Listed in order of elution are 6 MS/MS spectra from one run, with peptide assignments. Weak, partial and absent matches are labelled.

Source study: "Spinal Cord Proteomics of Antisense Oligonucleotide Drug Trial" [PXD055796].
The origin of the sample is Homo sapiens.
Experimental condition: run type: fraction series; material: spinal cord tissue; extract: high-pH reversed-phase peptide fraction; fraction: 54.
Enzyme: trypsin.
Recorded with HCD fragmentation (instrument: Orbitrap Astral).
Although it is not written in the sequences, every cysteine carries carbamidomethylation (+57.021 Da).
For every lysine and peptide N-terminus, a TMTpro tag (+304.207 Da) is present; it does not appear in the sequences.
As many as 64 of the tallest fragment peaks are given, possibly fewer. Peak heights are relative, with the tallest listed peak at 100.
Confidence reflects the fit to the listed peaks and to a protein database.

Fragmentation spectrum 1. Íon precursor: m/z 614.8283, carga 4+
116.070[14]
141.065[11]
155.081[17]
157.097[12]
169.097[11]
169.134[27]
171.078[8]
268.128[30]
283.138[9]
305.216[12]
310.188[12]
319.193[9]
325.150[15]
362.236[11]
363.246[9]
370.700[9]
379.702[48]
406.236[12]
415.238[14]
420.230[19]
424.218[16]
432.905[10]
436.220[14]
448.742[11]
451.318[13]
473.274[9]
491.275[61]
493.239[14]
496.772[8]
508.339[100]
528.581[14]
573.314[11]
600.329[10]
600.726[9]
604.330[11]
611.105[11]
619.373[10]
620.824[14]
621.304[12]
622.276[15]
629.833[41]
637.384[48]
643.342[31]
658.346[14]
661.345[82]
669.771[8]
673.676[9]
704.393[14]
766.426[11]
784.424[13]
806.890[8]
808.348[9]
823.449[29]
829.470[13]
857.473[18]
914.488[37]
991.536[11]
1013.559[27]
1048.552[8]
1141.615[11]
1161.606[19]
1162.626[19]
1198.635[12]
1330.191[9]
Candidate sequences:
1. GEP[Oxidation]GPVGVQGPP[Oxidation]GPAGEEGK (70%)
Ions assigned:
116.070[14] (n/a)
141.065[11] (n/a)
155.081[17] (internal GP)
157.097[12] (internal VG)
169.097[11] (internal PA)
169.134[27] (n/a)
171.078[8] (internal P[Oxidation]G)
268.128[30] (internal P[Oxidation]GP)
283.138[9] (internal QGP)
305.216[12] (intact tag)
310.188[12] (y3-H2O++)
319.193[9] (y3++)
325.150[15] (internal GPP[Oxidation]G)
362.236[11] (b1)
363.246[9] (n/a)
370.700[9] (n/a)
379.702[48] (n/a)
406.236[12] (n/a)
415.238[14] (n/a)
420.230[19] (n/a)
424.218[16] (internal P[Oxidation]GPVG)
432.905[10] (n/a)
436.220[14] (internal PP[Oxidation]GPA)
448.742[11] (n/a)
451.318[13] (y1)
473.274[9] (n/a)
491.275[61] (b2)
493.239[14] (internal PP[Oxidation]GPAG)
496.772[8] (n/a)
508.339[100] (y2)
528.581[14] (n/a)
573.314[11] (n/a)
600.329[10] (n/a)
600.726[9] (n/a)
604.330[11] (b3)
611.105[11] (n/a)
619.373[10] (y3-H2O)
620.824[14] (y10-H2O++)
621.304[12] (n/a)
622.276[15] (n/a)
629.833[41] (y10++)
637.384[48] (y3)
643.342[31] (b4-H2O)
658.346[14] (y11++)
661.345[82] (b4)
669.771[8] (n/a)
673.676[9] (n/a)
704.393[14] (n/a)
766.426[11] (y4)
784.424[13] (n/a)
806.890[8] (n/a)
808.348[9] (n/a)
823.449[29] (y5)
829.470[13] (a6)
857.473[18] (b6)
914.488[37] (b7)
991.536[11] (y7)
1013.559[27] (b8)
1048.552[8] (y8)
1141.615[11] (b9)
1161.606[19] (y9)
1162.626[19] (n/a)
1198.635[12] (b10)
1330.191[9] (n/a)

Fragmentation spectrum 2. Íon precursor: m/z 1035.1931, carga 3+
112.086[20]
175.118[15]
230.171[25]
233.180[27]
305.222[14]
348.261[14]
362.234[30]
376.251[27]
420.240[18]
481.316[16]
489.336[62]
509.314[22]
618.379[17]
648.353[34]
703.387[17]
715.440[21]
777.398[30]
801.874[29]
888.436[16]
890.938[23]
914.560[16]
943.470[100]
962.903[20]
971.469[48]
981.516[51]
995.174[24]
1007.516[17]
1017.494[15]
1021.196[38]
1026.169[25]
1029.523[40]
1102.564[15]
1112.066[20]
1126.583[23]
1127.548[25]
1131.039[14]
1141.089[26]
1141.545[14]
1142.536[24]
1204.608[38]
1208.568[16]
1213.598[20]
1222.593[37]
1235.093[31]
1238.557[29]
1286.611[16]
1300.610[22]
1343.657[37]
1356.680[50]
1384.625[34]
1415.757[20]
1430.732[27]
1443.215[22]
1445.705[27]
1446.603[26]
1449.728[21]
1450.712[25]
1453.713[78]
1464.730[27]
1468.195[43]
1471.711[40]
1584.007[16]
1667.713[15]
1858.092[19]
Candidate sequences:
1. AIEPQKEEADENYN[Deamidated]SVNTRMR (55%)
2. AIEPQKEEADEN[Deamidated]YNSVNTRMR (15%)
3. AIEPQKEEADENYNSVNTR[Deamidated]MR (5%)
Positional isomers that this scan does not fully resolve.
Ions assigned for the leading candidate:
112.086[20] (immonium R-NH3)
175.118[15] (y1)
230.171[25] (n/a)
233.180[27] (n/a)
305.222[14] (n/a)
348.261[14] (a1)
362.234[30] (n/a)
376.251[27] (b1)
420.240[18] (n/a)
481.316[16] (n/a)
489.336[62] (b2)
509.314[22] (n/a)
618.379[17] (b3)
648.353[34] (n/a)
703.387[17] (n/a)
715.440[21] (b4)
777.398[30] (n/a)
801.874[29] (n/a)
888.436[16] (n/a)
890.938[23] (n/a)
914.560[16] (n/a)
943.470[100] (n/a)
962.903[20] (n/a)
971.469[48] (n/a)
981.516[51] (n/a)
995.174[24] (n/a)
1007.516[17] (n/a)
1017.494[15] (n/a)
1021.196[38] (n/a)
1026.169[25] (n/a)
1029.523[40] (precursor-NH3+++)
1102.564[15] (n/a)
1112.066[20] (b14-H2O++)
1126.583[23] (n/a)
1127.548[25] (n/a)
1131.039[14] (y16++)
1141.089[26] (n/a)
1141.545[14] (y9)
1142.536[24] (n/a)
1204.608[38] (n/a)
1208.568[16] (n/a)
1213.598[20] (n/a)
1222.593[37] (n/a)
1235.093[31] (y18-NH3++)
1238.557[29] (y10-NH3)
1286.611[16] (n/a)
1300.610[22] (n/a)
1343.657[37] (n/a)
1356.680[50] (n/a)
1384.625[34] (y11)
1415.757[20] (n/a)
1430.732[27] (n/a)
1443.215[22] (n/a)
1445.705[27] (n/a)
1446.603[26] (n/a)
1449.728[21] (n/a)
1450.712[25] (n/a)
1453.713[78] (n/a)
1464.730[27] (n/a)
1468.195[43] (n/a)
1471.711[40] (n/a)
1584.007[16] (n/a)
1667.713[15] (n/a)
1858.092[19] (n/a)

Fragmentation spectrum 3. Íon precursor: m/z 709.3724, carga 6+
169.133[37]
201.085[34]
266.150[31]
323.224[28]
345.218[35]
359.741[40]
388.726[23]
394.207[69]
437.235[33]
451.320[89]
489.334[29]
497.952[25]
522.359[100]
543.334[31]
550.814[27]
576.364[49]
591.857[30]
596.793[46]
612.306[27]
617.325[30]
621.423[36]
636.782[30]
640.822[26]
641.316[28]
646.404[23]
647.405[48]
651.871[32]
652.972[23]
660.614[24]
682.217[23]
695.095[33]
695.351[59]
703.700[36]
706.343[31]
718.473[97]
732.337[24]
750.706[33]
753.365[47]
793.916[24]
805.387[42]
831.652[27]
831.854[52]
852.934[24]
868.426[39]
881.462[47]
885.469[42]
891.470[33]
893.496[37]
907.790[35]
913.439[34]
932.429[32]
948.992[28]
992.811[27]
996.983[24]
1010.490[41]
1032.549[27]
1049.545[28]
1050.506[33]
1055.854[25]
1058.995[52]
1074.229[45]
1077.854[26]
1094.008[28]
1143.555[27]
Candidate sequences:
1. LASAEDSAPADKDEDEPPGHLQGEPPAQAPVAK as its M+1 isotope (90%)
PTMs: only the fixed ones
Molecular formula: C166[13C]21H296N42[15N]6O63
Matched intensity: 33%
Ions assigned:
169.133[37] (n/a)
201.085[34] (n/a)
266.150[31] (internal PPA)
323.224[28] (n/a)
345.218[35] (n/a)
359.741[40] (y4++)
388.726[23] (n/a)
394.207[69] (internal PPAQ)
437.235[33] (n/a)
451.320[89] (y1)
489.334[29] (b2)
497.952[25] (n/a)
522.359[100] (y2)
543.334[31] (y8++)
550.814[27] (n/a)
576.364[49] (b3)
591.857[30] (y9++)
596.793[46] (n/a)
612.306[27] (n/a)
617.325[30] (n/a)
621.423[36] (y3)
636.782[30] (n/a)
640.822[26] (n/a)
641.316[28] (n/a)
646.404[23] (n/a)
647.405[48] (b4)
651.871[32] (n/a)
652.972[23] (n/a)
660.614[24] (n/a)
682.217[23] (n/a)
695.095[33] (n/a)
695.351[59] (n/a)
703.700[36] (n/a)
706.343[31] (n/a)
718.473[97] (y4)
732.337[24] (n/a)
750.706[33] (n/a)
753.365[47] (n/a)
793.916[24] (n/a)
805.387[42] (n/a)
831.652[27] (n/a)
831.854[52] (n/a)
852.934[24] (n/a)
868.426[39] (n/a)
881.462[47] (n/a)
885.469[42] (n/a)
891.470[33] (b6)
893.496[37] (y15-H2O++)
907.790[35] (n/a)
913.439[34] (n/a)
932.429[32] (n/a)
948.992[28] (n/a)
992.811[27] (n/a)
996.983[24] (n/a)
1010.490[41] (n/a)
1032.549[27] (n/a)
1049.545[28] (b8)
1050.506[33] (n/a)
1055.854[25] (b25+++)
1058.995[52] (n/a)
1074.229[45] (n/a)
1077.854[26] (n/a)
1094.008[28] (n/a)
1143.555[27] (n/a)

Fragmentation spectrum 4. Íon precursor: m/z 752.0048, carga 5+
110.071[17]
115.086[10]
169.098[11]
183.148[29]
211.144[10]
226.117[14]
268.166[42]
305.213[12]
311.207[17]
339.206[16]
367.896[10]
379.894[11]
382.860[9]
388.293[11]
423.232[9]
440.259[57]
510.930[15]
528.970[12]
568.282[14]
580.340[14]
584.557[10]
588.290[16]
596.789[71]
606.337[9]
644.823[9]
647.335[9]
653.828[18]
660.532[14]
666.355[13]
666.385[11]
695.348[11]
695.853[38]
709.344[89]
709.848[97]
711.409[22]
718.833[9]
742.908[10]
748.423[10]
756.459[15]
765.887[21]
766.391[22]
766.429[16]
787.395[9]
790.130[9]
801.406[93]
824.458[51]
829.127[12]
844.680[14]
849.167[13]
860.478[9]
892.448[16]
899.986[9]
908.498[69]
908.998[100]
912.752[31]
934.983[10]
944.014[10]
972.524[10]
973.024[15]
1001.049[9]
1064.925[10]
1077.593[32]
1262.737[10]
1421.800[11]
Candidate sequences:
1. REEAEESGPQLAPLGAPAPEPKPEPEPPAR as its M+1 isotope (90%)
PTMs: only the fixed ones
Molecular formula: C153[13C]14H266N40[15N]4O53
Matched intensity: 68%
Ions assigned:
110.071[17] (n/a)
115.086[10] (n/a)
169.098[11] (internal AP)
183.148[29] (internal PL-CO)
211.144[10] (internal PL)
226.117[14] (internal PQ)
268.166[42] (internal PLG)
305.213[12] (intact tag)
311.207[17] (n/a)
339.206[16] (n/a)
367.896[10] (n/a)
379.894[11] (n/a)
382.860[9] (n/a)
388.293[11] (n/a)
423.232[9] (y4-NH3)
440.259[57] (y4)
510.930[15] (n/a)
528.970[12] (n/a)
568.282[14] (b7++)
580.340[14] (n/a)
584.557[10] (n/a)
588.290[16] (n/a)
596.789[71] (b8++)
606.337[9] (n/a)
644.823[9] (n/a)
647.335[9] (n/a)
653.828[18] (n/a)
660.532[14] (n/a)
666.355[13] (y6)
666.385[11] (n/a)
695.348[11] (n/a)
695.853[38] (n/a)
709.344[89] (b10++)
709.848[97] (b10++ 13C)
711.409[22] (y10++)
718.833[9] (n/a)
742.908[10] (n/a)
748.423[10] (n/a)
756.459[15] (internal PEPK)
765.887[21] (b11++)
766.391[22] (b11++ 13C)
766.429[16] (n/a)
787.395[9] (n/a)
790.130[9] (n/a)
801.406[93] (b12++)
824.458[51] (y12++)
829.127[12] (n/a)
844.680[14] (n/a)
849.167[13] (n/a)
860.478[9] (n/a)
892.448[16] (y8)
899.986[9] (y14-NH3++)
908.498[69] (y14++)
908.998[100] (y14++ 13C)
912.752[31] (n/a)
934.983[10] (b15++)
944.014[10] (y15++)
972.524[10] (y16++)
973.024[15] (y16++ 13C)
1001.049[9] (n/a)
1064.925[10] (n/a)
1077.593[32] (y18++)
1262.737[10] (n/a)
1421.800[11] (y10)

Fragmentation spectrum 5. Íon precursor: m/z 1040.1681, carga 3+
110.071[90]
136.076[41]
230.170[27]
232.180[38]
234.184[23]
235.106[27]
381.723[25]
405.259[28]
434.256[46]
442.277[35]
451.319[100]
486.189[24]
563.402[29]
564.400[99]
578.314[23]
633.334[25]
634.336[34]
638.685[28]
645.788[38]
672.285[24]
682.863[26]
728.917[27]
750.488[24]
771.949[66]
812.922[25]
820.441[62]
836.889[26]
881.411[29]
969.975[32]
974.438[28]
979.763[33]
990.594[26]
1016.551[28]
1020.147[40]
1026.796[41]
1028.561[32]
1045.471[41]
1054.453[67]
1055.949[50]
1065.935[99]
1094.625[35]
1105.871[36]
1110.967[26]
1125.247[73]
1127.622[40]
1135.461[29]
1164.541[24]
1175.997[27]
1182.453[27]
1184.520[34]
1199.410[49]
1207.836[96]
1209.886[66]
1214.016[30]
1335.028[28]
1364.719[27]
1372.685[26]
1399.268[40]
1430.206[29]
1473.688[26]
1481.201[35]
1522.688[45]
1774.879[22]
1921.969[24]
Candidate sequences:
1. EAEGAGEESSGVDTMTHN[Deamidated]NFWLK (75%)
2. EAEGAGEESSGVDTMTHNN[Deamidated]FWLK (10%)
Positional isomers that this scan does not fully resolve.
Ions assigned for the leading candidate:
110.071[90] (immonium H)
136.076[41] (n/a)
230.170[27] (n/a)
232.180[38] (n/a)
234.184[23] (n/a)
235.106[27] (n/a)
381.723[25] (n/a)
405.259[28] (n/a)
434.256[46] (b1)
442.277[35] (n/a)
451.319[100] (y1)
486.189[24] (n/a)
563.402[29] (n/a)
564.400[99] (y2)
578.314[23] (n/a)
633.334[25] (n/a)
634.336[34] (b3)
638.685[28] (n/a)
645.788[38] (n/a)
672.285[24] (n/a)
682.863[26] (y8++)
728.917[27] (n/a)
750.488[24] (y3)
771.949[66] (n/a)
812.922[25] (n/a)
820.441[62] (n/a)
836.889[26] (n/a)
881.411[29] (n/a)
969.975[32] (n/a)
974.438[28] (n/a)
979.763[33] (n/a)
990.594[26] (n/a)
1016.551[28] (n/a)
1020.147[40] (n/a)
1026.796[41] (n/a)
1028.561[32] (n/a)
1045.471[41] (b18-H2O++)
1054.453[67] (b18++)
1055.949[50] (n/a)
1065.935[99] (n/a)
1094.625[35] (n/a)
1105.871[36] (n/a)
1110.967[26] (n/a)
1125.247[73] (n/a)
1127.622[40] (n/a)
1135.461[29] (n/a)
1164.541[24] (b9)
1175.997[27] (b20-H2O++)
1182.453[27] (n/a)
1184.520[34] (n/a)
1199.410[49] (n/a)
1207.836[96] (n/a)
1209.886[66] (n/a)
1214.016[30] (n/a)
1335.028[28] (n/a)
1364.719[27] (y8)
1372.685[26] (n/a)
1399.268[40] (n/a)
1430.206[29] (n/a)
1473.688[26] (n/a)
1481.201[35] (n/a)
1522.688[45] (b13)
1774.879[22] (n/a)
1921.969[24] (n/a)

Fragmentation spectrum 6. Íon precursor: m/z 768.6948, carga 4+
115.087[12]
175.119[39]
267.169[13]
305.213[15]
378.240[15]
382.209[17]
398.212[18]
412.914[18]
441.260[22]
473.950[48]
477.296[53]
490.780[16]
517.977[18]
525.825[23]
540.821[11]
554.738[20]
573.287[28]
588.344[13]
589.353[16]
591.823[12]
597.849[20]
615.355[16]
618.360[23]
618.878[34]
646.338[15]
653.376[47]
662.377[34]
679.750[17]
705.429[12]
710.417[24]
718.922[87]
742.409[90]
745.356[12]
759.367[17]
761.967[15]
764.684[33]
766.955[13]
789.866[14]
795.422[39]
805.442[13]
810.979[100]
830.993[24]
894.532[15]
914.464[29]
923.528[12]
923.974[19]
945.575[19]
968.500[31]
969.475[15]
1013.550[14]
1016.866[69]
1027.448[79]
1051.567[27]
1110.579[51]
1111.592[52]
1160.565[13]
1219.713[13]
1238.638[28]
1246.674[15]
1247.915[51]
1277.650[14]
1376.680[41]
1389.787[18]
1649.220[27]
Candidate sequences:
1. KTDPWSLLAVLGAPVPSDLQAQR as its M+1 isotope (99%)
PTMs: only the fixed ones
Molecular formula: C127[13C]14H230N32[15N]4O39
Matched intensity: 37%
Ions assigned:
115.087[12] (n/a)
175.119[39] (y1)
267.169[13] (n/a)
305.213[15] (intact tag)
378.240[15] (n/a)
382.209[17] (n/a)
398.212[18] (n/a)
412.914[18] (n/a)
441.260[22] (n/a)
473.950[48] (n/a)
477.296[53] (b3++)
490.780[16] (n/a)
517.977[18] (n/a)
525.825[23] (b4++)
540.821[11] (n/a)
554.738[20] (n/a)
573.287[28] (n/a)
588.344[13] (n/a)
589.353[16] (n/a)
591.823[12] (n/a)
597.849[20] (n/a)
615.355[16] (y5)
618.360[23] (n/a)
618.878[34] (n/a)
646.338[15] (n/a)
653.376[47] (b6-H2O++)
662.377[34] (b6++)
679.750[17] (n/a)
705.429[12] (n/a)
710.417[24] (b7-NH3++)
718.922[87] (b7++)
742.409[90] (n/a)
745.356[12] (n/a)
759.367[17] (n/a)
761.967[15] (n/a)
764.684[33] (n/a)
766.955[13] (b8-NH3++)
789.866[14] (n/a)
795.422[39] (n/a)
805.442[13] (n/a)
810.979[100] (b9++)
830.993[24] (n/a)
894.532[15] (n/a)
914.464[29] (y8)
923.528[12] (n/a)
923.974[19] (n/a)
945.575[19] (b12++)
968.500[31] (n/a)
969.475[15] (n/a)
1013.550[14] (y9)
1016.866[69] (n/a)
1027.448[79] (n/a)
1051.567[27] (n/a)
1110.579[51] (y10)
1111.592[52] (y10 13C)
1160.565[13] (n/a)
1219.713[13] (b5-NH3)
1238.638[28] (y12)
1246.674[15] (n/a)
1247.915[51] (n/a)
1277.650[14] (n/a)
1376.680[41] (n/a)
1389.787[18] (n/a)
1649.220[27] (n/a)